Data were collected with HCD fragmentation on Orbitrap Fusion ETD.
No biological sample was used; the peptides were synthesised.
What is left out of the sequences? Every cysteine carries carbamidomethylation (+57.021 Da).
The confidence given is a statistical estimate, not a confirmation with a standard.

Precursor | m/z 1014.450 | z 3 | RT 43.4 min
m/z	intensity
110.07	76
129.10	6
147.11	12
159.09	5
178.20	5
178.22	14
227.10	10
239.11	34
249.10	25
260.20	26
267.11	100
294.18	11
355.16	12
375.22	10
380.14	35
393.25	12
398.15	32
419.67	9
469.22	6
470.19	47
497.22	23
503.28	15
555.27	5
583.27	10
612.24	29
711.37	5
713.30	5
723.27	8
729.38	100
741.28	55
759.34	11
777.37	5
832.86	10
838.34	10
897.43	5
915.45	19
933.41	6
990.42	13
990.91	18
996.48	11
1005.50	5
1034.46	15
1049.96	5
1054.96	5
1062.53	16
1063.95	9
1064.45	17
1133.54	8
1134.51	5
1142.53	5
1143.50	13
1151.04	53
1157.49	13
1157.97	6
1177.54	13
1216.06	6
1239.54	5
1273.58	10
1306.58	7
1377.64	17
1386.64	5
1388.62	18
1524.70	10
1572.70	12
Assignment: HEMVDEPPVVCSHFAEDFWPEQDIK
Assignment confidence: near certain
Modifications: only the fixed ones | Elemental formula: C136H193N33O43S2 | Calculated monoisotopic mass: 3040.3371 Da | Share of listed intensity explained: 85% | Backbone bonds with an ion: 19 of 24 | Precursor neutral mass: 3040.328 Da | Order taken from the database: H1-E2, P8-V9, C11-H13, P20-E21
Peaks accounted for: 110.07 imm H; 129.10 y1-H2O; 147.11 y1; 159.09 imm W; 227.10 internal EP; 239.11 a2; 249.10 b2-H2O; 260.20 y2; 267.11 b2; 294.18 internal PPV; 355.16 internal PEQ; 375.22 y3; 380.14 b3-H2O; 393.25 internal PPVV; 398.15 b3; 419.67 b7^2+; 469.22 a4; 470.19 internal PEQD; 497.22 b4; 503.28 y4; 583.27 internal PEQDI; 612.24 b5; 711.37 y6-H2O; 713.30 a6; 723.27 b6-H2O; 729.38 y6; 741.28 b6; 832.86 b14^2+; 838.34 b7; 915.45 y7; 990.42 b17^2+; 990.91 b17^2+ iso1; 1034.46 b9; 1062.53 y8; 1063.95 b18^2+; 1064.45 b18^2+ iso1; 1133.54 b10; 1142.53 y19-NH3^2+; 1151.04 y19^2+; 1177.54 y9; 1306.58 y10; 1377.64 y11; 1524.70 y12